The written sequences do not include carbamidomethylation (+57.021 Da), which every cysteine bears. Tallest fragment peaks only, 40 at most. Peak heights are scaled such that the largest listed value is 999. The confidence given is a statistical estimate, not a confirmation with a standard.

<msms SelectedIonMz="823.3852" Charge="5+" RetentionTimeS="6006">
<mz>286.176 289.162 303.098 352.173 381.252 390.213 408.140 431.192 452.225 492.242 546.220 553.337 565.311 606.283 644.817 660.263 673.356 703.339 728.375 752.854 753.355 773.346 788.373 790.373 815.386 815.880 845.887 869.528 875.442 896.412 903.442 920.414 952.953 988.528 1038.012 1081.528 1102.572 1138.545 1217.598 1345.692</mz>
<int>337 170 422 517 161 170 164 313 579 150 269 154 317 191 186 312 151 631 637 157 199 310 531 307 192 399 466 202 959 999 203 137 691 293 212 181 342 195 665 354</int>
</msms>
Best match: ALTITAYYDEYYNQQNSGILTDATDRNDLSPNSETR
Posterior probability: 0.90
Mods: none; Molecular formula: C175H266N48O67; Bonds covered: 14 of 35
Peak labels: 492.242 [y(4)]; 606.283 [y(5)]; 703.339 [y(6)]; 352.173 [y(6)^2+]; 790.373 [y(7)]; 644.817 [y(11)^2+]; 752.854 [y(13)^2+]; 788.373 [y(14)^2+]; 845.887 [y(15)^2+]; 896.412 [y(16)^2+]; 952.953 [y(17)^2+]; 1038.012 [y(19)^2+]; 1081.528 [y(20)^2+]; 1138.545 [y(21)^2+]; 286.176 [b(3)]; 773.346 [y(7)-NH3]; 381.252 [b(4)-H2O]; 553.337 [b(6)-H2O]; 408.140 [internal YDE]; 753.355 [y(13)^2+ iso1]

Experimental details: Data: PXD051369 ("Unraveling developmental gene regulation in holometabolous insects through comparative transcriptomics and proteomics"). Source organism: Bombyx mori. Experimental condition: material: whole animal; time: egg, freshly laid (white); stage: egg. The protease here was trypsin. Data were collected with HCD fragmentation on Orbitrap Exploris 480.